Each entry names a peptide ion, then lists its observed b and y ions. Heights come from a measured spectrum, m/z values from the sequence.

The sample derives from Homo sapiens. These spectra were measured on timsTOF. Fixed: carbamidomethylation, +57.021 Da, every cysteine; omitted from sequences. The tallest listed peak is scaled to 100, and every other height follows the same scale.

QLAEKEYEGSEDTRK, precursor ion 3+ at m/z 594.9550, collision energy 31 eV
(242.15,43.1) [b2] (313.19,25.5) [b3] (368.19,35.7) [y6 2+]
(396.70,43.5) [y7 2+] (404.26,70.2) [y3] (442.23,23.1) [b4]
(519.29,41.6) [y4] (542.75,36.5) [y9 2+] (568.27,18.0) [b10 2+]
(607.27,31.4) [y10 2+] (648.33,40.0) [y5] (671.32,31.0) [y11 2+]
(699.37,25.9) [b6] (735.36,49.8) [y6] (735.84,41.2) [y12 2+]
(771.36,100.0) [y13 2+] (792.38,80.4) [y7] (827.90,18.8) [y14 2+]
(921.43,20.8) [y8] (991.47,3.5) [b8] (1084.49,9.0) [y9]

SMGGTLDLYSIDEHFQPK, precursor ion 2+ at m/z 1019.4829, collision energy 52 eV
(244.17,100.0) [y2] (519.29,73.3) [y4] (547.25,37.5) [b6]
(656.35,46.7) [y5] (662.28,40.0) [b7] (775.37,47.5) [b8]
(785.39,66.7) [y6] (900.42,40.0) [y7] (1013.51,50.8) [y8]
(1025.46,8.3) [b10] (1100.54,52.5) [y9] (1263.60,22.5) [y10]

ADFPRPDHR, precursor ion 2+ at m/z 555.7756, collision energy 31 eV
(312.18,79.4) [y2] (524.26,27.3) [y4] (587.29,12.6) [b5]
(799.37,100.0) [b7] (936.43,24.4) [b8]

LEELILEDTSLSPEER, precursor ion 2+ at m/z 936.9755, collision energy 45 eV
(243.13,100.0) [b2] (372.18,48.0) [b3] (485.26,28.3) [b4]
(530.26,61.9) [y4] (598.34,72.3) [b5] (617.29,100.0) [y5]
(711.43,33.5) [b6] (730.37,24.3) [y6] (817.41,26.0) [y7]
(840.47,30.6) [b7] (918.45,19.1) [y8] (955.50,15.6) [b8]
(1033.48,15.6) [y9] (1162.52,42.2) [y10] (1275.61,17.9) [y11]
(1501.77,11.6) [y13] (1630.82,26.0) [y14]

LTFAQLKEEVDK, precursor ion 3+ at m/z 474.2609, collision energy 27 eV
(361.21,67.6) [y3] (494.77,65.7) [y8 2+] (530.79,80.0) [b9 2+]
(619.29,90.5) [y5] (654.35,100.0) [y11 2+] (747.39,60.9) [y6]

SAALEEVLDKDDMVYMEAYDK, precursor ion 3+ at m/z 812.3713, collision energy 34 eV
(425.20,27.7) [y3] (460.20,57.7) [y7 2+] (472.24,43.8) [b5]
(496.24,56.2) [y4] (509.73,48.2) [y8 2+] (586.30,15.3) [b11 2+]
(625.28,45.3) [y5] (643.81,91.3) [b12 2+] (700.35,8.0) [b7]
(709.33,51.8) [b13 2+] (754.33,53.3) [y12 2+] (756.32,37.2) [y6]
(758.86,51.1) [b14 2+] (811.84,42.3) [y13 2+] (813.44,24.1) [b8]
(868.38,14.6) [y14 2+] (919.39,28.5) [y7] (928.46,48.2) [b9]
(982.44,59.9) [y16 2+] (1018.46,46.7) [y8] (1046.96,100.0) [y17 2+]
(1103.50,27.7) [y18 2+] (1174.54,53.3) [y20 2+] (1286.61,57.7) [b12]

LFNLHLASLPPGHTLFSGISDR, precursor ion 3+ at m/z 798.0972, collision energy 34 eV
(290.15,35.9) [y2] (375.20,51.1) [b3] (490.26,47.8) [y4]
(547.28,93.5) [y5] (602.35,94.6) [b11 2+] (630.86,84.8) [b12 2+]
(634.32,51.1) [y6] (692.35,76.1) [y13 2+] (699.39,77.2) [b13 2+]
(738.43,65.2) [b6] (749.91,96.7) [b14 2+] (781.38,65.2) [y7]
(806.45,98.9) [b15 2+] (827.93,100.0) [y16 2+] (894.47,28.3) [y8]
(953.00,76.1) [y18 2+] (995.52,71.7) [y9] (1009.58,40.2) [b9]
(1066.57,10.9) [y20 2+] (1260.71,58.7) [b12]

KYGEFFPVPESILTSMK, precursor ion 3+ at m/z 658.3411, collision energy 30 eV
(466.23,47.9) [y4] (484.75,53.4) [b8 2+] (503.27,100.0) [y9 2+]
(579.32,15.1) [y5] (601.33,40.4) [y11 2+] (625.30,64.4) [b5]
(692.40,42.5) [y6] (772.37,74.7) [b6] (779.43,25.3) [y7]
(908.48,50.0) [y8] (968.49,58.9) [b8] (1005.53,57.5) [y9]

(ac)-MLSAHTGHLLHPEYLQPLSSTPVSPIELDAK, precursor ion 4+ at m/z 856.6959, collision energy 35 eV
(534.80,100.0) [y10 2+] (585.32,56.9) [y11 2+] (620.82,28.7) [b11 2+]
(672.36,85.1) [y13 2+] (683.32,18.5) [b6] (777.42,93.8) [y15 2+]
(785.44,9.2) [y7] (815.40,37.9) [b14 2+] (871.94,41.5) [b15 2+]
(872.47,75.4) [y8] (935.97,40.5) [b16 2+] (971.54,35.9) [y9]
(1041.04,43.6) [b18 2+] (1068.59,44.6) [y10] (1103.57,44.6) [b10]